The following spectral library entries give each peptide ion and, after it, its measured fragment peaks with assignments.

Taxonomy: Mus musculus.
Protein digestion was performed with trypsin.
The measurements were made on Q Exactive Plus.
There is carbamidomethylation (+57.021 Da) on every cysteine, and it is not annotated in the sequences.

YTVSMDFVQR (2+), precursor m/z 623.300
BEGIN PEAKS
m=86.097 h=38
m=101.071 h=6 [Q immonium]
m=110.071 h=6
m=120.081 h=6 [F immonium]
m=129.102 h=100
m=130.086 h=7
m=131.081 h=2
m=136.076 h=20 [Y immonium]
m=143.117 h=4
m=147.113 h=12
m=171.113 h=8
m=173.128 h=4
m=175.119 h=5 [y1]
m=192.102 h=9
m=199.180 h=3
m=201.123 h=4
m=216.134 h=4
m=225.160 h=2
m=229.118 h=3
m=234.145 h=36
m=237.123 h=10 [a2]
m=239.175 h=3
m=242.186 h=10
m=247.108 h=10 [b2-H2O]
m=265.118 h=6 [b2]
m=272.124 h=4
m=284.197 h=15
m=286.144 h=3
m=314.170 h=4
m=333.192 h=2
m=334.176 h=4
m=346.179 h=3 [b3-H2O]
m=349.172 h=21
m=357.213 h=9
m=358.162 h=4
m=385.209 h=5
m=401.733 h=4
m=402.239 h=5 [y3]
m=429.197 h=12
m=462.258 h=8
m=532.254 h=5
m=542.281 h=9
m=545.329 h=3
m=549.318 h=8 [y4]
m=566.317 h=9
m=575.338 h=5
m=629.306 h=18
m=646.377 h=8
m=655.366 h=5
m=664.339 h=6 [y5]
m=670.374 h=3
m=686.329 h=21
m=775.419 h=7
m=783.460 h=3
m=795.381 h=7 [y6]
m=849.391 h=14
m=882.411 h=21 [y7]
m=888.501 h=6
m=898.483 h=4
m=962.485 h=5
m=981.482 h=12 [y8]
m=985.521 h=3
m=1003.530 h=18
m=1082.535 h=3 [y9]
END PEAKS
P(correct): 99%

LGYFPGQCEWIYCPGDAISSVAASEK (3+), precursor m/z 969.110
BEGIN PEAKS
m=226.118 h=5
m=233.127 h=4
m=270.107 h=30 [int. PGD]
m=283.141 h=13 [int. PGQ]
m=296.105 h=3 [int. YC-CO]
m=313.149 h=4
m=324.102 h=11 [int. YC]
m=334.176 h=24 [b3]
m=341.146 h=29 [int. PGDA]
m=345.176 h=3 [y3-H2O]
m=363.186 h=10 [y3]
m=426.233 h=4
m=430.140 h=4 [int. CPGD]
m=434.221 h=6 [y4]
m=436.216 h=4
m=443.173 h=5 [int. PGQC]
m=453.248 h=12 [a4]
m=454.231 h=12 [int. PGDAI]
m=473.232 h=3
m=481.247 h=6 [b4]
m=501.173 h=5
m=505.260 h=20 [y5]
m=541.266 h=4 [int. PGDAIS]
m=572.211 h=18 [int. PGQCE]
m=589.239 h=6
m=604.327 h=4 [y6]
m=616.314 h=30 [y13^2]
m=691.362 h=16 [y7]
m=696.329 h=14 [y14^2]
m=709.354 h=4
m=719.283 h=4
m=730.306 h=6
m=758.286 h=29
m=763.381 h=4 [b7]
m=778.391 h=61 [y8]
m=798.396 h=4
m=843.384 h=3
m=844.385 h=4
m=860.473 h=5
m=871.379 h=25
m=874.499 h=4
m=891.478 h=26 [y9]
m=924.377 h=4
m=947.461 h=14
m=962.518 h=27 [y10]
m=1021.571 h=4
m=1034.443 h=5 [b9-H2O]
m=1052.450 h=12 [b9]
m=1073.471 h=3
m=1077.539 h=12 [y11]
m=1134.565 h=19 [y12]
m=1205.563 h=5
m=1213.576 h=12
m=1231.615 h=100 [y13]
m=1238.531 h=20 [b10]
m=1331.644 h=4
m=1351.625 h=26 [b11]
m=1352.612 h=13
m=1353.595 h=4
m=1374.663 h=4
m=1391.642 h=16 [y14]
m=1514.670 h=11 [b12]
m=1554.734 h=10 [y15]
m=1555.712 h=6
END PEAKS
P(correct): 99%

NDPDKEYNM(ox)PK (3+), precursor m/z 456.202
BEGIN PEAKS
m=66.039 h=23
m=70.029 h=7
m=70.066 h=100 [P immonium]
m=72.081 h=29
m=74.061 h=18 [y1^2]
m=84.045 h=16 [E-H2O immonium]
m=84.081 h=53 [K-NH3 immonium]
m=86.097 h=76
m=87.056 h=29 [a1]
m=88.040 h=18 [D immonium]
m=101.071 h=10
m=102.055 h=19 [E immonium]
m=110.071 h=67
m=112.087 h=7
m=113.071 h=7
m=120.081 h=16
m=124.039 h=8
m=127.086 h=8
m=129.102 h=63 [y1-H2O]
m=130.086 h=16 [y1-NH3]
m=131.081 h=9
m=133.043 h=7
m=136.075 h=45 [Y immonium]
m=138.055 h=28
m=143.045 h=13
m=143.081 h=7
m=143.117 h=8
m=147.112 h=21 [y1]
m=155.081 h=7
m=157.061 h=4
m=157.134 h=16
m=167.045 h=8
m=171.076 h=7
m=175.119 h=30
m=184.072 h=15
m=185.055 h=12
m=185.091 h=11
m=185.128 h=8
m=202.082 h=15 [a2]
m=209.103 h=21
m=213.087 h=9
m=225.098 h=4
m=226.118 h=7
m=226.154 h=11 [y2-H2O]
m=230.076 h=9 [b2]
m=237.133 h=7
m=244.129 h=4
m=244.165 h=39 [y2]
m=303.177 h=8
m=312.179 h=14
m=322.186 h=11
m=363.200 h=17
m=363.701 h=37
m=376.137 h=8
m=379.845 h=7 [y9^3]
m=399.219 h=11
m=489.264 h=12
m=505.241 h=9 [y4]
m=537.265 h=7 [y9-CH4SO^2]
m=569.265 h=10 [y9^2]
m=588.335 h=9
m=589.332 h=11
m=692.331 h=13
m=797.337 h=8
END PEAKS
P(correct): 99%

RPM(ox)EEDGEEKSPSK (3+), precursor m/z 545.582
BEGIN PEAKS
m=116.132 h=13
m=129.103 h=100 [y1-H2O]
m=130.086 h=30 [y1-NH3]
m=133.373 h=12
m=140.188 h=15
m=141.184 h=15
m=147.112 h=29 [y1]
m=157.097 h=12 [y3-H2O^2]
m=185.092 h=12 [int. SP]
m=254.162 h=30 [b2]
m=329.181 h=19 [y6-H2O^2]
m=331.196 h=30 [y3]
m=418.231 h=17 [y4]
m=431.220 h=29 [y8^2]
m=501.193 h=15
m=518.251 h=21
m=524.250 h=30 [p-CH4SO^3]
m=530.234 h=17 [b4]
m=539.593 h=14
m=653.278 h=18
m=659.282 h=15 [b5]
m=675.370 h=23 [y6]
m=710.311 h=22 [b6-CH4SO]
m=774.307 h=22 [b6]
m=831.334 h=19 [b7]
m=896.370 h=16 [b8-CH4SO]
m=960.369 h=26 [b8]
m=1089.411 h=24 [b9]
m=1275.592 h=17
END PEAKS
P(correct): 99%

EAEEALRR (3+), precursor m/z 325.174
BEGIN PEAKS
m=56.050 h=9
m=60.045 h=5
m=60.056 h=7
m=69.070 h=5
m=70.066 h=34
m=72.081 h=27
m=74.060 h=7
m=84.045 h=72 [E-H2O immonium]
m=84.081 h=35
m=86.097 h=100 [L/I immonium]
m=88.039 h=6
m=101.071 h=2
m=102.055 h=52 [a1]
m=104.053 h=7
m=110.060 h=8
m=110.071 h=11
m=112.087 h=22 [R-NH3 immonium]
m=113.071 h=2
m=115.086 h=5
m=120.081 h=26
m=127.086 h=4
m=129.102 h=21
m=130.049 h=6
m=130.086 h=7
m=136.075 h=26
m=147.044 h=7
m=147.112 h=10
m=155.081 h=92
m=157.133 h=10 [int. AL-CO]
m=158.092 h=6 [y1-NH3]
m=173.092 h=18 [a2]
m=175.118 h=64 [y1]
m=183.076 h=25 [b2-H2O]
m=185.128 h=4 [int. AL]
m=195.076 h=8
m=201.086 h=11 [b2]
m=207.112 h=4
m=213.086 h=5
m=222.655 h=7 [y3^2]
m=231.095 h=4
m=241.080 h=9
m=249.660 h=7 [y4-NH3^2]
m=258.173 h=42 [y4^2]
m=272.170 h=12
m=276.640 h=4
m=279.133 h=5
m=290.144 h=6
m=312.119 h=5 [b3-H2O]
m=313.689 h=27 [y5-H2O^2]
m=322.694 h=41 [y5^2]
m=342.994 h=5
m=369.205 h=13
m=378.210 h=77 [y6-H2O^2]
m=387.216 h=49 [y6^2]
m=389.249 h=2
m=404.724 h=6
m=405.172 h=4
m=422.734 h=15 [y7^2]
m=427.278 h=12 [y3-NH3]
m=451.227 h=9
m=466.239 h=12
m=498.316 h=10 [y4-NH3]
m=537.275 h=17
m=599.311 h=5
END PEAKS
P(correct): 99%